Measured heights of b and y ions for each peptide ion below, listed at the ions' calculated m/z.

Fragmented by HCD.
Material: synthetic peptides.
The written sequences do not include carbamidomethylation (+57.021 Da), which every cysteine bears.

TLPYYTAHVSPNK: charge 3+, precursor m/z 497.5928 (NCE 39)
147.113;100 [y1]
215.139;51 [b2]
261.156;26 [y2]
341.188;39 [y6++]
358.208;63 [y3]
427.230;28 [y8++]
445.241;79 [y4]
508.762;23 [y9++]
544.309;39 [y5]
590.293;16 [y10++]
681.368;39 [y6]
752.405;23 [y7]
853.453;33 [y8]
1016.516;28 [y9]

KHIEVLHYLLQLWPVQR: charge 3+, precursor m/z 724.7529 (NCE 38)
175.119;37 [y1]
250.153;4 [y4++]
266.161;14 [b2]
303.178;10 [y2]
343.193;2 [y5++]
379.245;7 [b3]
402.246;6 [y3]
429.253;53 [b7++]
499.299;100 [y4]
508.288;2 [b4]
510.785;34 [b8++]
567.327;24 [b9++]
607.356;8 [b5]
623.869;11 [b10++]
685.378;67 [y5]
687.898;5 [b11++]
720.440;22 [b6]
798.462;51 [y6]
857.499;18 [b7]
926.521;47 [y7]
1020.562;5 [b8]
1022.578;4 [y16++]
1039.605;50 [y8]
1133.647;7 [b9]
1152.689;27 [y9]
1246.731;4 [b10]
1315.752;20 [y10]
1374.789;1 [b11]
1452.811;5 [y11]

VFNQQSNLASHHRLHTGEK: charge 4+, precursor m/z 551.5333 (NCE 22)
147.113;1 [y1]
247.144;20 [b2]
361.187;2 [b3]
424.890;1 [y11+++]
489.246;3 [b4]
529.610;10 [y14+++]
557.797;1 [y9++]
572.296;7 [y15+++]
601.313;5 [y10++]
614.982;12 [y16+++]
617.304;2 [b5]
636.831;10 [y11++]
652.996;100 [y17+++]
686.340;2 [b18+++]
693.373;2 [y12++]
702.019;30 [y18+++]
750.395;2 [y13++]
793.911;5 [y14++]
818.379;1 [b7]
857.940;4 [y15++]

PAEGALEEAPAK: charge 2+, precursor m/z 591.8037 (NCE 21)
147.113;9 [y1]
169.097;79 [b2]
298.140;51 [b3]
315.203;48 [y3]
355.161;15 [b4]
386.240;38 [y4]
426.198;40 [b5]
507.759;9 [y10++]
515.282;27 [y5]
539.282;28 [b6]
543.277;8 [y11++]
644.325;46 [y6]
668.325;17 [b7]
757.409;56 [y7]
797.368;27 [b8]
828.446;13 [y8]
868.405;28 [b9]
885.468;60 [y9]
1014.510;100 [y10]
1036.495;9 [b11]
1085.547;30 [y11]

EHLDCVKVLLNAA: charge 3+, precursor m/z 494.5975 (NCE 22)
161.092;39 [y2]
267.109;13 [b2]
275.135;3 [y3]
328.129;2 [b5++]
377.663;3 [b6++]
380.193;6 [b3]
388.219;1 [y4]
441.711;1 [b7++]
491.245;12 [b8++]
495.220;11 [b4]
547.787;100 [b9++]
604.329;73 [b10++]
608.342;1 [y11++]
655.250;9 [b5]
661.350;99 [b11++]
696.869;26 [b12++]
754.319;27 [b6]
882.414;2 [b7]
981.482;2 [b8]
1094.566;2 [b9]
1207.650;1 [b10]

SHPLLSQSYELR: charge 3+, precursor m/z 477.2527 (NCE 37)
175.119;42 [y1]
225.098;100 [b2]
288.203;62 [y2]
322.151;19 [b3]
382.208;5 [b7++]
417.246;39 [y3]
435.235;47 [b4]
548.319;20 [b5]
580.309;37 [y4]
635.351;7 [b6]
667.341;65 [y5]
795.400;6 [y6]
995.516;7 [y8]

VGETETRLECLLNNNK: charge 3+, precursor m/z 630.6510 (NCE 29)
147.113;3 [y1]
157.097;17 [b2]
261.156;3 [y2]
286.140;5 [b3]
375.199;3 [y3]
438.224;1 [y7++]
489.242;9 [y4]
588.272;2 [b10++]
602.326;9 [y5]
637.338;3 [y10++]
687.862;15 [y11++]
715.410;3 [y6]
752.383;16 [y12++]
802.907;42 [y13++]
867.428;26 [y14++]
875.440;4 [y7]
886.463;1 [b8]
895.939;100 [y15++]
1004.483;1 [y8]
1015.505;3 [b9]
1117.567;2 [y9]
1175.536;1 [b10]

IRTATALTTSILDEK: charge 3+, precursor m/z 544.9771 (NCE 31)
147.113;15 [y1]
276.155;31 [y2]
307.685;5 [b6++]
364.227;2 [b7++]
391.182;17 [y3]
403.219;2 [y7++]
414.751;13 [b8++]
442.277;9 [b4]
504.266;33 [y4]
543.325;12 [b5]
614.362;100 [b6]
617.350;22 [y5]
704.383;50 [y6]
727.446;58 [b7]
760.420;4 [y14++]
805.430;41 [y7]
828.494;13 [b8]
906.478;34 [y8]
1016.573;2 [b10]

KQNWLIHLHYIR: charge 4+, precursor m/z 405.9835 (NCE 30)
175.119;12 [y1]
226.137;4 [y3++]
257.161;2 [b2]
279.145;4 [b4++]
280.161;5 [y6+++]
288.203;13 [y2]
294.666;7 [y4++]
317.856;5 [y7+++]
335.687;1 [b5++]
351.208;9 [y5++]
355.550;2 [y8+++]
371.204;10 [b3]
390.889;1 [b9+++]
392.229;1 [b6++]
417.577;1 [y9+++]
419.738;100 [y6++]
445.244;2 [b10+++]
451.266;25 [y3]
460.759;2 [b7++]
476.280;78 [y7++]
498.277;1 [y11+++]
532.822;22 [y8++]
557.283;23 [b4]
585.830;1 [b9++]
588.325;47 [y4]
625.861;4 [y9++]
670.367;5 [b5]
682.883;1 [y10++]
701.409;44 [y5]
783.451;1 [b6]
838.468;6 [y6]
951.552;1 [y7]
1033.594;1 [b8]

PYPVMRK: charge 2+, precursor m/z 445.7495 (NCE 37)
147.113;4 [y1]
261.123;10 [b2]
303.214;3 [y2]
315.691;14 [y5++]
397.223;1 [y6++]
434.254;12 [y3]
533.323;18 [y4]
630.376;100 [y5]
793.439;11 [y6]